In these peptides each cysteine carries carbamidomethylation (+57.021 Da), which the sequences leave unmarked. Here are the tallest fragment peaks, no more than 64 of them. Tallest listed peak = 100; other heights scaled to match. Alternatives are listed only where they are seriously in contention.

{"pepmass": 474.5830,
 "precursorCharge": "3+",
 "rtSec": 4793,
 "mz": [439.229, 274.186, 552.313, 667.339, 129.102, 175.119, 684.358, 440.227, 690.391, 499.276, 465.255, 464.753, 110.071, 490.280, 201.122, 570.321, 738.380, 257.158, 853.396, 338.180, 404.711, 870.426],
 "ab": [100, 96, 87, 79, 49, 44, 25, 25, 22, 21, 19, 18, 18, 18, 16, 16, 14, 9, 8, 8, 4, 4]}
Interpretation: KQLEANADITRY
Chance of being right: 0.99
PTMs: none | Molecular formula: C61H100N18O21 | Calculated mass: 1420.7310 Da | Matched intensity: 53% | Protein match: Periplasmic chaperone PpiD (PP_2304, Q88KI6) | Residues: 612-623 | Organism: Pseudomonas putida | Order not shown by the fragments: K1-Q2, L3-E4, R11-Y12
Matched peaks:
m/z 439.229: y3+
m/z 552.313: y4+
m/z 667.339: y5+
m/z 684.358: b6+
m/z 499.276: b4+
m/z 570.321: b5+
m/z 738.380: y6+
m/z 257.158: b2+
m/z 853.396: b8-NH3+
m/z 338.180: y2+
m/z 870.426: b8+

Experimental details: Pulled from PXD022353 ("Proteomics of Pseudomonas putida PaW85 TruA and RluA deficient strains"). The origin of the sample is Pseudomonas putida KT2440. Conditions of this sample: strain: PaW85 (KT2440 isogenic); material: whole cells; genotype: wild type; medium: M9 glucose + casamino acids; time: mid-log phase. Digestion protease: trypsin. The mass spectrometer was LTQ Orbitrap XL.